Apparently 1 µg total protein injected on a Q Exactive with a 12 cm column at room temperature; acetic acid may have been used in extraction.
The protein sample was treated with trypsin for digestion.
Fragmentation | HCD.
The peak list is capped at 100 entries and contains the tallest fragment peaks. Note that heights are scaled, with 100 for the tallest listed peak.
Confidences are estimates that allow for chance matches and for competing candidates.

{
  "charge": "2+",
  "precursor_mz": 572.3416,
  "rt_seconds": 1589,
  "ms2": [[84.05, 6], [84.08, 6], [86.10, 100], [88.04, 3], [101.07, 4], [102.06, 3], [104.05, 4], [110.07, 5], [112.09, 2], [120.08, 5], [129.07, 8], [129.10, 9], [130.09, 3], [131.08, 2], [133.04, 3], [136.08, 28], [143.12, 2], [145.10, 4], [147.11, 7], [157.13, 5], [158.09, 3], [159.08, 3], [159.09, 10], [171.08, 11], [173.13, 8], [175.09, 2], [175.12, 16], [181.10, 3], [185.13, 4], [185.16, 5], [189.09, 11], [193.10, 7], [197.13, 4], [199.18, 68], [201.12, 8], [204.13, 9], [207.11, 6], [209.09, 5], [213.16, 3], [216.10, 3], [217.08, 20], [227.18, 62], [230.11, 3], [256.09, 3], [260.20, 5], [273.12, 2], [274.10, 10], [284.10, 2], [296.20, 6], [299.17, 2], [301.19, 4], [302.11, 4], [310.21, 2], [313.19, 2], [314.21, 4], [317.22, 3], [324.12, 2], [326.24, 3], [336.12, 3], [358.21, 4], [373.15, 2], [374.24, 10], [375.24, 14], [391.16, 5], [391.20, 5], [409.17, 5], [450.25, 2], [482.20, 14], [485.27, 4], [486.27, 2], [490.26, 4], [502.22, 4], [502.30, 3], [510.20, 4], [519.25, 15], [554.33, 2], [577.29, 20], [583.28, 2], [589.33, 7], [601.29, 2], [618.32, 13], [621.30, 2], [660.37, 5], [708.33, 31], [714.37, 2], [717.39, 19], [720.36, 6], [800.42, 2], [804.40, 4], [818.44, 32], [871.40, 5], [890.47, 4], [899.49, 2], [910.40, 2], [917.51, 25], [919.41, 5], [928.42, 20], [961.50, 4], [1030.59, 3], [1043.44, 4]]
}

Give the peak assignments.
147.11: y1, 204.13: y2, 317.22: y3, 374.24: y4, 502.30: y5, 589.33: y6, 660.37: y7, 717.39: y8, 818.44: y9, 917.51: y10, 1030.59: y11, 227.18: b2, 326.24: b3, 129.10: y1-18, 130.09: y1-17, 485.27: y5-17, 800.42: y9-18, 899.49: y10-18, 450.25: y10-18(2+), 199.18: a2, 129.07: internal GA, 131.08: internal TG-28, 159.08: internal TG, 173.13: internal VT-28, 185.16: internal LV-28, 201.12: internal VT, 213.16: internal LV, 216.10: internal SQ, 230.11: internal TGA, 273.12: internal SQG, 296.20: internal LVT-18, 299.17: internal QGI, 314.21: internal LVT, 84.05: Imm-Q-17, 84.08: Imm-K-17, 86.10: Imm-L/I, 101.07: Imm-Q

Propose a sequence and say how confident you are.
ILVTGASQGIGK (confidence 99%)
Likely also present: ALAGIVNTSSGR, 2+, precursor 573.32. Ions: 175.12: y1, 185.13: b2, 313.19: b4, 621.30: y6, 720.36: y7, 890.47: y9, 961.50: y10